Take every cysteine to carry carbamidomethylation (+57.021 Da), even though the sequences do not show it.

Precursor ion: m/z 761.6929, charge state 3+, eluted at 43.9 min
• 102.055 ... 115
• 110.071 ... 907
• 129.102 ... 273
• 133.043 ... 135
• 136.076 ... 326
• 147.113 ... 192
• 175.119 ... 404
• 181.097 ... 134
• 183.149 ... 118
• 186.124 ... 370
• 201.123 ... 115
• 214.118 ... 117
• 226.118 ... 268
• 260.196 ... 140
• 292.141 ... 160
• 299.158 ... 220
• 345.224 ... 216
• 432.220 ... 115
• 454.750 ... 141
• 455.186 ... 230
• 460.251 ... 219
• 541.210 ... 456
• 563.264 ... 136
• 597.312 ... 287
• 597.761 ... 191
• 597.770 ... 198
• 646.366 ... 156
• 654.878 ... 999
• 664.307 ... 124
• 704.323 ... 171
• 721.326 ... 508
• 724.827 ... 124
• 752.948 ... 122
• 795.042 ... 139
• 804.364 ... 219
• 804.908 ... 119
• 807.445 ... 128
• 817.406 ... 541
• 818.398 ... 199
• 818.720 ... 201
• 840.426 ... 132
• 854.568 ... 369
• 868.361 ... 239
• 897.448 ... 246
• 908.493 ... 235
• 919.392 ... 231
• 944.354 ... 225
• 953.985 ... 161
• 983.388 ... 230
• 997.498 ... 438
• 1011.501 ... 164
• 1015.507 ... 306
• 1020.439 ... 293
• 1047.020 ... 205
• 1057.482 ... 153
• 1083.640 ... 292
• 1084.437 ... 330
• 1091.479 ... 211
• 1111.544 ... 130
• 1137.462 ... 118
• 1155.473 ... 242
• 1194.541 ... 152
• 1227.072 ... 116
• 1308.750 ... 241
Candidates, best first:
1. IPSAVGYQ[Deamidated]PTLATDM[Oxidation]GTMQER (0.80)
Ion assignments:
Imm-E 102.055
Imm-Y 136.076
y1 175.119
a2 183.149
y3 432.220
y4 563.264
y5 664.307
y6 721.326
y13-H2O++ 724.827
y7-CH4SO 804.364
b8 817.406
y7 868.361
y8-CH4SO 919.392
y8 983.388
b10-H2O 997.498
b10 1015.507
y9-CH4SO 1020.439
y9 1084.437
y10-CH4SO 1091.479
y10-H2O 1137.462
y10 1155.473

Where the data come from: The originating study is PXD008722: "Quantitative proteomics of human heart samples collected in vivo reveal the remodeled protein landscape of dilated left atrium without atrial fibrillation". Source organism: Homo sapiens. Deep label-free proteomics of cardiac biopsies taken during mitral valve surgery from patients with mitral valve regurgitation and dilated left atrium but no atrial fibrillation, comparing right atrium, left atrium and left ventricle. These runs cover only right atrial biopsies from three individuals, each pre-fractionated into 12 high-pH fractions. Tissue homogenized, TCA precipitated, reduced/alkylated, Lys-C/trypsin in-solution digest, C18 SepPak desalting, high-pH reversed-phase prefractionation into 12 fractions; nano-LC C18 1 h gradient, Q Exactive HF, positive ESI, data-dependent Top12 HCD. Recorded for this sample: material: right atrium biopsy; clinical group: mitral valve regurgitation; fraction: 1. The digestion used trypsin. Peptide fragmentation: HCD.